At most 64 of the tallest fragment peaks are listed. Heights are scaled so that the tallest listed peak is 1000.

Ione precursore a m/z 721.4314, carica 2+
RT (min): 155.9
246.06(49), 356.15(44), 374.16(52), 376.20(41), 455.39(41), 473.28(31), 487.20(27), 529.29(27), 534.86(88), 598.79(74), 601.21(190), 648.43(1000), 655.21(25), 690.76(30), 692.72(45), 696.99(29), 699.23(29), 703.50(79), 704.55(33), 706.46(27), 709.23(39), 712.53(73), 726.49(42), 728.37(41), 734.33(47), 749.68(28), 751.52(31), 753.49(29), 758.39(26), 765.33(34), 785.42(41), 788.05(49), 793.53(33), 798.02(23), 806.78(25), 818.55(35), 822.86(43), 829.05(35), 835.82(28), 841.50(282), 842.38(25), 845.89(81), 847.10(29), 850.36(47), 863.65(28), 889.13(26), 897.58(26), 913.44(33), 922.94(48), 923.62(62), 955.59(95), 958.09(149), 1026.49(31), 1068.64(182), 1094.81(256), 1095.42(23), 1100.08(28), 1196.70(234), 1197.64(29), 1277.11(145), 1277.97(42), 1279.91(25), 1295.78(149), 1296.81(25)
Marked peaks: y_2 +VQ = 246.06, y_3 +Q = 374.16, y_4 +L = 487.20, y_5 +N = 601.21, y_7 +AI = 785.42, y_8 +Q = 913.44, y_9 +L = 1026.49, b_3 +[TMT6plex]-SVL = 529.29, b_5 +QA = 728.37, b_6 +I = 841.50, b_7 +N = 955.59, b_8 +L = 1068.64, b_9 +Q = 1196.70, b_10 +V = 1295.78, y_3-18 = 356.15, precursor-18^2+ = 712.53, b_6 M+1 = 842.38, b_9 M+1 = 1197.64, b_10 M+1 = 1296.81
Peptide matches:
* [TMT6plex]-SVLQAINLQVQ	confident
Monoisotopic mass: 1440.8503 Da; Mass error: -1.4 ppm; Explained intensity: 34%; Cleavages seen: 9 of 10; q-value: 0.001; Protein match: Laminin subunit beta-2 (LAMB2, P55268); Residues: 1782-1792; Organism: Homo sapiens; Observed mass: 1440.848 Da; Order taken from the database: S1-V2

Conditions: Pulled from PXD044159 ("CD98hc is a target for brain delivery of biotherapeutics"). Sample species: Homo sapiens. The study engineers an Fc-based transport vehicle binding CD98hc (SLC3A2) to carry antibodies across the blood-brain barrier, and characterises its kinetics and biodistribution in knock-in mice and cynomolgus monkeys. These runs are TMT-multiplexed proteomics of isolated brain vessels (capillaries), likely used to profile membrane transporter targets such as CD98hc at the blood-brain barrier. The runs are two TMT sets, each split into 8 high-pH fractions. enzyme=trypsin. Recorded with CID fragmentation (instrument: Orbitrap Fusion). Fragment m/z values are accurate only to about 0.5.